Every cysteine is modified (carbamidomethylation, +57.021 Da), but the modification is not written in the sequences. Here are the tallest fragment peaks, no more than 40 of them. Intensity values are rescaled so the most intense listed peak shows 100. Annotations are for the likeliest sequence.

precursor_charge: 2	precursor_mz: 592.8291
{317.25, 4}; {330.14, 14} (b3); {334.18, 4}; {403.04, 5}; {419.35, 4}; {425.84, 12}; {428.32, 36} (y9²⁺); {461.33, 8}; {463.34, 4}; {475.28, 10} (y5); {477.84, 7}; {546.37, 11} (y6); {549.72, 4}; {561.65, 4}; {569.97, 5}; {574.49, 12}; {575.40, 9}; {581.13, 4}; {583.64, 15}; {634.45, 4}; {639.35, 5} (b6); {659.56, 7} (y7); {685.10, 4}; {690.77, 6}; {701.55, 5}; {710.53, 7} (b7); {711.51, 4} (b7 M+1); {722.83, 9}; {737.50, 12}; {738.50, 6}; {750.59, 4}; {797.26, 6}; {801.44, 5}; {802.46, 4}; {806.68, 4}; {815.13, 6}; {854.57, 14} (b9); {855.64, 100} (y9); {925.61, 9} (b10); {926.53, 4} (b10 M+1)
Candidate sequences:
  DDVPVIAGSALK - 99%
Modifications: none; Molecular formula: C52H89N13O18; Mass error: -1.0 ppm; Source protein: Elongation factor Tu (tuf, A6QEK0); Location: 166-177; Neutral mass: 1183.644 Da

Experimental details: The origin of the sample is Staphylococcus aureus subsp. aureus str. Newman. The study examines how a T-box riboswitch and RNase III/RNase J-mediated RNA decay control the methionine biosynthesis operon metICFE-mdh in Staphylococcus aureus. For proteomics, bacteria grown in chemically defined medium without methionine were given methionine and sampled over time, both for label-free protein quantification and for protein half-life determination by a SILAC-style heavy/light arginine and lysine medium switch. Experimental condition: strain: Newman; material: cells; medium: chemically defined medium without methionine; treatment: methionine addition after methionine deprivation; dose: 10 mM methionine. Protease used: trypsin. The fragment scans are low resolution (about ±0.5 m/z).